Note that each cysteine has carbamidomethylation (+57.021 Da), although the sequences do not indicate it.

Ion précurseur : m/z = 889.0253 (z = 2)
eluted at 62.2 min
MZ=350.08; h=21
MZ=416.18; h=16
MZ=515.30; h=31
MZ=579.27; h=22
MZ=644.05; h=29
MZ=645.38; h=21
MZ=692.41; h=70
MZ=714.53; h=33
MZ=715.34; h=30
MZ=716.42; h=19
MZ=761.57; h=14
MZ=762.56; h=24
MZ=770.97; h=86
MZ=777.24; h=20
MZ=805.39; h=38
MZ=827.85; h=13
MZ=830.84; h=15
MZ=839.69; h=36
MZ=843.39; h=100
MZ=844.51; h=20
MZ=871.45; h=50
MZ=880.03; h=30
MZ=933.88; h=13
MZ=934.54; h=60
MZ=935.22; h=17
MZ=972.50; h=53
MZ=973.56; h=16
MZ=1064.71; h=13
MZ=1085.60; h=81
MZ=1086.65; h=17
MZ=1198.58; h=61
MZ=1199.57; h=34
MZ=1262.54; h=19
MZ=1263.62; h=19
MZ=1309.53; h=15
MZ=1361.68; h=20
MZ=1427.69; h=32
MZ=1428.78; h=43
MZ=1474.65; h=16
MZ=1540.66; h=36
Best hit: VHLTQLLEKAEVIAGR, probability 0.99
Mods: none
Molecular formula: C79H137N23O23
Error: +5.8 ppm
Matched intensity: 76%
Bond coverage: 11 of 15
Source protein: Phytanoyl-CoA hydroxylase-interacting protein-like (PHYHIPL, Q96FC7)
Species: Homo sapiens
Neutral mass: 1776.036 Da
Order not fixed by the main ion series: T4-Q5, A10-E11, A14-R16
Peaks accounted for:
MZ=350.08; h=21; assignment=b3
MZ=416.18; h=16; assignment=y4
MZ=515.30; h=31; assignment=y5
MZ=579.27; h=22; assignment=b5
MZ=644.05; h=29; assignment=unassigned
MZ=645.38; h=21; assignment=unassigned
MZ=692.41; h=70; assignment=b6
MZ=714.53; h=33; assignment=y13++
MZ=715.34; h=30; assignment=y7
MZ=716.42; h=19; assignment=unassigned
MZ=761.57; h=14; assignment=unassigned
MZ=762.56; h=24; assignment=unassigned
MZ=770.97; h=86; assignment=y14++
MZ=777.24; h=20; assignment=unassigned
MZ=805.39; h=38; assignment=b7
MZ=827.85; h=13; assignment=unassigned
MZ=830.84; h=15; assignment=unassigned
MZ=839.69; h=36; assignment=y15++
MZ=843.39; h=100; assignment=y8
MZ=844.51; h=20; assignment=y8 13C
MZ=871.45; h=50; assignment=unassigned
MZ=880.03; h=30; assignment=p-H2O++
MZ=933.88; h=13; assignment=unassigned
MZ=934.54; h=60; assignment=b8
MZ=935.22; h=17; assignment=unassigned
MZ=972.50; h=53; assignment=y9
MZ=973.56; h=16; assignment=y9 13C
MZ=1064.71; h=13; assignment=unassigned
MZ=1085.60; h=81; assignment=y10
MZ=1086.65; h=17; assignment=y10 13C
MZ=1198.58; h=61; assignment=y11
MZ=1199.57; h=34; assignment=y11 13C
MZ=1262.54; h=19; assignment=b11
MZ=1263.62; h=19; assignment=b11 13C
MZ=1309.53; h=15; assignment=unassigned
MZ=1361.68; h=20; assignment=b12
MZ=1427.69; h=32; assignment=y13
MZ=1428.78; h=43; assignment=unassigned
MZ=1474.65; h=16; assignment=b13
MZ=1540.66; h=36; assignment=y14

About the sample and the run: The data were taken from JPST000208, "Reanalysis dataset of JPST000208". Taxon: Homo sapiens. The sample: material: cultured cells; health: colorectal cancer; mixed cell lines: SW480 (non-metastatic) and SW620 (metastatic). Proteolysis was carried out with trypsin. The data come from LTQ Orbitrap Velos. MS2 resolution: low (0.5 m/z tolerance).